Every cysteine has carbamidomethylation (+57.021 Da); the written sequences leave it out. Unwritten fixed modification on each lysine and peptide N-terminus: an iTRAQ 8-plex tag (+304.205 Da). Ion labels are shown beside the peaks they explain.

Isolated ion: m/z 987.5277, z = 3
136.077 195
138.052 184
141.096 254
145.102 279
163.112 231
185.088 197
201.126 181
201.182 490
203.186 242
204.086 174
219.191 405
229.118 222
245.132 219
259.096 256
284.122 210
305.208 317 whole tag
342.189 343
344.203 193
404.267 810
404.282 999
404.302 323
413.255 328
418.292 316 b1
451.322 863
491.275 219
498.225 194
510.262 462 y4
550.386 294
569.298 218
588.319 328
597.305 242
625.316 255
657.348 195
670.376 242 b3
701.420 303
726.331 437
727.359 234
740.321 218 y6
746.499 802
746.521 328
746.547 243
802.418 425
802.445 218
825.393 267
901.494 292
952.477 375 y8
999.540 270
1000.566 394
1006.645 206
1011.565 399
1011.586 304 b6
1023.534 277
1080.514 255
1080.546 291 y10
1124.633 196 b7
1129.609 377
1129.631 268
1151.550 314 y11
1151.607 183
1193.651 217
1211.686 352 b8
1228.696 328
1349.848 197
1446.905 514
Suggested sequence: LHDLLDISPTLSEAAGAIVDDSFTR
Estimated probability: 90%
Calculated mass: 2959.5445 Da | Error: +5.6 ppm | Intensity explained: 17% | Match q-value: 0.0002 | Neutral mass: 2959.561 Da | Order taken from the database: H2-D3, L4-D6, P9-A14, G16-A17, I18-V19, S22-R25

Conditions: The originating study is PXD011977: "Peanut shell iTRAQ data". Species sampled: Arachis hypogaea. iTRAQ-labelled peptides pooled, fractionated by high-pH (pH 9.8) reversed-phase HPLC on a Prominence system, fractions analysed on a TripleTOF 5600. Peptides were generated by digestion with trypsin. MS used: TripleTOF 5600.